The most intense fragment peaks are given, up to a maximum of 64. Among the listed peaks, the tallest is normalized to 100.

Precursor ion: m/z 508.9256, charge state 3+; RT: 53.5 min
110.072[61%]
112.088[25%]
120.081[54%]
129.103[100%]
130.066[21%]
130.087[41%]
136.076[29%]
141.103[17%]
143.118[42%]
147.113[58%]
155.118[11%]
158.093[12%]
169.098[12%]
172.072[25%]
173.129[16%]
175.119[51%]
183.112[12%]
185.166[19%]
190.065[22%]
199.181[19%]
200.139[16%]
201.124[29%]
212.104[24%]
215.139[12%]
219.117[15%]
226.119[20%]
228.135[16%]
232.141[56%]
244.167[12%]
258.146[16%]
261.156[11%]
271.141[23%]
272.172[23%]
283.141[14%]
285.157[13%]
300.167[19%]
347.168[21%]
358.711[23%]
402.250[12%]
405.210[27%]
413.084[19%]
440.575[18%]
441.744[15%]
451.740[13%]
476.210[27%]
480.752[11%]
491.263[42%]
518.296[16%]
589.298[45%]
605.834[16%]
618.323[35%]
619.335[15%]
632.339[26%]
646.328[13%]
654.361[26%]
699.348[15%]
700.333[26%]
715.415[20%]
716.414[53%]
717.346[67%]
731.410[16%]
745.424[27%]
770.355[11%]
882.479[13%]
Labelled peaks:
147.113 → y1 +K
261.156 → y2 +N
405.210 → y4 +SG
518.296 → y5 +L
632.339 → y6 +N
745.424 → y7 +L
882.479 → y8 +H
441.744 → y8++
605.834 → y11++ +NLT
654.361 → y12++ +P
129.103 → y1-H2O
130.087 → y1-NH3
300.167 → y3-H2O
190.065 → a1
258.146 → int. LSG
110.072 → imm. H
Best match: [Carbamidomethyl]-C[Carbamidomethyl]PNLTHLNLSGNK (strong)
Modifications: carbamidomethylation on the N-terminus and carbamidomethylation on C1 | Molecular formula: C63H105N21O21S | Theoretical neutral mass: 1523.7515 Da | Intensity explained: 30% | Backbone bonds with an ion: 9 of 12 | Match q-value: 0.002 | Protein's organism: Homo sapiens | Neutral mass: 1523.755 Da

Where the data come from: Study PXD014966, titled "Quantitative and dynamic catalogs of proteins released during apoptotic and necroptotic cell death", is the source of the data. The biological source of the sample is Homo sapiens. The digest was prepared with trypsin. Fragmentation | HCD.